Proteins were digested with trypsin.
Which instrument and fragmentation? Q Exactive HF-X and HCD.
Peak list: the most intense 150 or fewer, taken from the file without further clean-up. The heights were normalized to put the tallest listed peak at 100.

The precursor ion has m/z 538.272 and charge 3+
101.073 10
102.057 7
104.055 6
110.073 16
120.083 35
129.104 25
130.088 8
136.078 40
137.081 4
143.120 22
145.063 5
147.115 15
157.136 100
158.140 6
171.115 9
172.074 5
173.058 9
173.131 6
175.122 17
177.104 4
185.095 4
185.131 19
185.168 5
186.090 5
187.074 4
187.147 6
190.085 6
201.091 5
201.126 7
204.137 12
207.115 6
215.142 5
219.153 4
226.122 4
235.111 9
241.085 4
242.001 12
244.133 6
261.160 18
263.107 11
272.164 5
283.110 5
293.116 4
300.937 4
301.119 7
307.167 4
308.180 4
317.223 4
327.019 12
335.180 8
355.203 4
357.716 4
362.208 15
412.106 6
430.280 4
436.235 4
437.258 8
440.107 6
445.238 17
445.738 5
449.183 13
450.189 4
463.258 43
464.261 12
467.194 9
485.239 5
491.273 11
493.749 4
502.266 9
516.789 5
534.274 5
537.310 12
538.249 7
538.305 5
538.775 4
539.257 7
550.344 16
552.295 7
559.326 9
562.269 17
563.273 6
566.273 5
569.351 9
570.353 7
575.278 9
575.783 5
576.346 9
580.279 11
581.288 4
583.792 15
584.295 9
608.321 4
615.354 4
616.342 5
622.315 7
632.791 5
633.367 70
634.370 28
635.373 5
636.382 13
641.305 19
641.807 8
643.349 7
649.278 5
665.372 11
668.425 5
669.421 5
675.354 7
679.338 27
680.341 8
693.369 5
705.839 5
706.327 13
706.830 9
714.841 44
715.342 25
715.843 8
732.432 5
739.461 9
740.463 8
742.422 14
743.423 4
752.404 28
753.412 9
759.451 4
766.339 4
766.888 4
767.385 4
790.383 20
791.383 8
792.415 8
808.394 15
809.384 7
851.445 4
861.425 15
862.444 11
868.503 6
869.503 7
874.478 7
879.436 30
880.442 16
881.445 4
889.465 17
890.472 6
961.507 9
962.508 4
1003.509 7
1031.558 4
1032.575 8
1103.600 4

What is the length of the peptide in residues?
Residues: 13.

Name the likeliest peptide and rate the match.
AIFDYNHSDIYVR
Est. probability: 0.99
Close rivals: none

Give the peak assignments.
175.122 y_1, 437.258 y_3, 550.344 y_4, 665.372 y_5, 752.404 y_6, 889.465 y_7, 445.238 y_7 2+, 1003.509 y_8, 583.792 y_9 2+, 641.305 y_10 2+, 714.841 y_11 2+, 185.131 b_2, 436.235 y_7-H2O 2+, 493.749 y_8-NH3 2+, 575.278 y_9-NH3 2+, 632.791 y_10-NH3 2+, 705.839 y_11-H2O 2+, 706.327 b_6-H2O, 157.136 a_2, 539.257 internal IFDY, 110.073 imm H, 120.083 imm F, 136.078 imm Y, 137.081 imm Y M+1, 158.140 a_2 M+1, 445.738 y_7 2+ M+1, 575.783 y_9-NH3 2+ M+1, 584.295 y_9 2+ M+1, 641.807 y_10 2+ M+1, 715.342 y_11 2+ M+1, 715.843 y_11 2+ M+2, 753.412 y_6 M+1, 890.472 y_7 M+1
Apparently also in the isolation window: LSDSLEAALR [z=2] - 201.126 b_2, 430.280 y_4, 559.326 y_5, 759.451 y_7, 874.478 y_8, 961.507 y_9